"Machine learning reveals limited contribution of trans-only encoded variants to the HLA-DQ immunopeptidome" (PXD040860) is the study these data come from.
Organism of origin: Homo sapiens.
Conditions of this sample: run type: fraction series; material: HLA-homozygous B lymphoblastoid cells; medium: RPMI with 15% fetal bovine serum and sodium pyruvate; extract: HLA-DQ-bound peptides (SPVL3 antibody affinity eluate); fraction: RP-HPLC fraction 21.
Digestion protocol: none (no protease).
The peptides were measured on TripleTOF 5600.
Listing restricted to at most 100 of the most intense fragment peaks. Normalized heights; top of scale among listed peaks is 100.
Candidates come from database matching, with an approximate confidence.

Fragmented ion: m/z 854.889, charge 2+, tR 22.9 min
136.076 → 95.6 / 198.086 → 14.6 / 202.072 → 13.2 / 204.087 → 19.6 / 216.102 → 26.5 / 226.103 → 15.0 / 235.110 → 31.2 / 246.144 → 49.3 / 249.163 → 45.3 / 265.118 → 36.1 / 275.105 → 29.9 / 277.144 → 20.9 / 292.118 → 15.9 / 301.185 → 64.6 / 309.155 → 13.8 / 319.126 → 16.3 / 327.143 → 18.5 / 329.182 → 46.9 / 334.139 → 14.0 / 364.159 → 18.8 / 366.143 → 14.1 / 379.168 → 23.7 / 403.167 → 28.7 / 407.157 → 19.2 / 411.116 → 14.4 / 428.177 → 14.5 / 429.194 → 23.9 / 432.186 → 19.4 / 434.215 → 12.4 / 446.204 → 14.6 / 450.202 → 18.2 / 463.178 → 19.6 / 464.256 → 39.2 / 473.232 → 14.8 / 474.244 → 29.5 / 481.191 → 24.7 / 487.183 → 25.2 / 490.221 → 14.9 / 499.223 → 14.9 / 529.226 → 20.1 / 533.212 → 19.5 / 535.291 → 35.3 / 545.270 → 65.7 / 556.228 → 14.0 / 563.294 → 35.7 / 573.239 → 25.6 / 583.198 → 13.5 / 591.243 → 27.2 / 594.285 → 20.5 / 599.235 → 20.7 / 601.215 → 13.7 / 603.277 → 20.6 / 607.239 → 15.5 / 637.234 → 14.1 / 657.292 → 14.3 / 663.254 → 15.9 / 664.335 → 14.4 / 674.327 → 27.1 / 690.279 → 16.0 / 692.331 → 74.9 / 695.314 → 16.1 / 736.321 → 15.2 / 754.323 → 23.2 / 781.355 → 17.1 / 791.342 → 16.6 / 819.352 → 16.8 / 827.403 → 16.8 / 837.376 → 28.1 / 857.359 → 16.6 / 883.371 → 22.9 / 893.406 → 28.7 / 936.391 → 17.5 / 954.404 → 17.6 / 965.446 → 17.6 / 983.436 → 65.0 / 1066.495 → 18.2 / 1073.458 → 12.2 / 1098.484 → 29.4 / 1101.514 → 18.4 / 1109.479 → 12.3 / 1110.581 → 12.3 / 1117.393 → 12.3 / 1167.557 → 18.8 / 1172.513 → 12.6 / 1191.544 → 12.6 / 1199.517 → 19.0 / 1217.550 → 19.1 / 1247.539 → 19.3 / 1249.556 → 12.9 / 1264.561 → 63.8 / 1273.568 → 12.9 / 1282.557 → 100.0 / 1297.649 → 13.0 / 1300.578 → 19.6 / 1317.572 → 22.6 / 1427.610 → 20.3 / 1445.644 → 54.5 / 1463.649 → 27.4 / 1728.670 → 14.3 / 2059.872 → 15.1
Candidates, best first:
1) TGGIYAEYQDTTYIN: almost certain
Formula: C76H109N17O28
Monoisotopic mass: 1707.7628 Da
Backbone bonds with an ion: 10 of 14
From protein: Cathepsin Z (CTSZ, Q9UBR2)
Residues: 226-240
Precursor neutral mass: 1707.763 Da
Annotation: 246.144: y2 +IN, 1217.550: y10, 216.102: b3 +TGG, 329.182: b4 +I, 563.294: b6 +YA, 692.331: b7 +E, 983.436: b9 +YQ, 1098.484: b10 +D, 1199.517: b11 +T, 1300.578: b12 +T, 1463.649: b13 +Y, 594.285: y5-NH3, 198.086: b3-H2O, 474.244: b5-H2O, 545.270: b6-H2O, 674.327: b7-H2O, 837.376: b8-H2O, 965.446: b9-H2O, 1282.557: b12-H2O, 1445.644: b13-H2O, 535.291: a6, 664.335: a7, 407.157: YQD internal, 136.076: immonium Y